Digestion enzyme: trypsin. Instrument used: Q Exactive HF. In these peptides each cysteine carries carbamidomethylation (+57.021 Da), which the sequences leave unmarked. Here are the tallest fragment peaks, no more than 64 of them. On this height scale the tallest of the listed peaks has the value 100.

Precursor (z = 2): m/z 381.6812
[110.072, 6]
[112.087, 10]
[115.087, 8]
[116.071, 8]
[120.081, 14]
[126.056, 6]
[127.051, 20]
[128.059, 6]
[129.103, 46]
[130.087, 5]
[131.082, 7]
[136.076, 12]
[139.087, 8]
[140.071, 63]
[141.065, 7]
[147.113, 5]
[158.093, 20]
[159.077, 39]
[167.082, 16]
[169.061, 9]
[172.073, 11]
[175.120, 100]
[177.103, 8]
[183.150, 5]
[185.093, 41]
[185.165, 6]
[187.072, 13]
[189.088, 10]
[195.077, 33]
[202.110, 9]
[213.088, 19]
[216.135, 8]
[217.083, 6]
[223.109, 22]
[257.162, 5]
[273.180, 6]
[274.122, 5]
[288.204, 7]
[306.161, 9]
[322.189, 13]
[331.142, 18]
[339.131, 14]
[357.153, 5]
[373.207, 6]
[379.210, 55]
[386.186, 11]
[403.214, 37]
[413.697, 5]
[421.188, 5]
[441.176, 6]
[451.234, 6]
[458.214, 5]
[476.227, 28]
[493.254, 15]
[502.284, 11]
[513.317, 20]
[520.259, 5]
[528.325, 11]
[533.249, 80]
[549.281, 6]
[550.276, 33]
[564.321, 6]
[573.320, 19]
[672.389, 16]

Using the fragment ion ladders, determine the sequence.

At charge 2+, a precursor m/z of 381.6812 gives a neutral mass of 761.348 Da.

y series, reading in from the C-terminus, initial value water plus a proton (19.018):
y1 175.120: +156.102 = R
y2 322.189: +147.069 = F
y3 379.210: +57.021 = G
y4 493.254: +114.044 = N
y5 550.276: +57.022 = G
MH+ minus the last y ion: 212.08 = a gap that could be D + P

Beginning at a proton (1.007), read the b ions from the N-terminus:
b2 213.088: +212.081 = a gap that could be D + P
b 441.176: +228.088 = a gap that could be M + P, or N + N
The last b ion falls 303.17 short of MH+ minus water, which corresponds to a gap that could be F + R

So far the sequence reads [212.081]GNGFR, with masses in place of the unread parts.

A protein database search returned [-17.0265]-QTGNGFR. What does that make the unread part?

[-17.0265]-QT accounts for the 212.081 gap (calc. 212.080).
The peptide's calculated mass is 761.346 Da.

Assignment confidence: confident, 99%
Assignments: {"112.087": "immonium R-NH3", "120.081": "immonium F", "131.082": "int TG-CO", "141.065": "int TG-H2O", "158.093": "y1-NH3", "159.077": "int TG", "172.073": "int GN", "175.120": "y1", "185.093": "a2", "195.077": "b2-H2O", "213.088": "b2", "322.189": "y2", "379.210": "y3", "441.176": "b5", "476.227": "y4-NH3", "493.254": "y4", "533.249": "y5-NH3", "550.276": "y5"}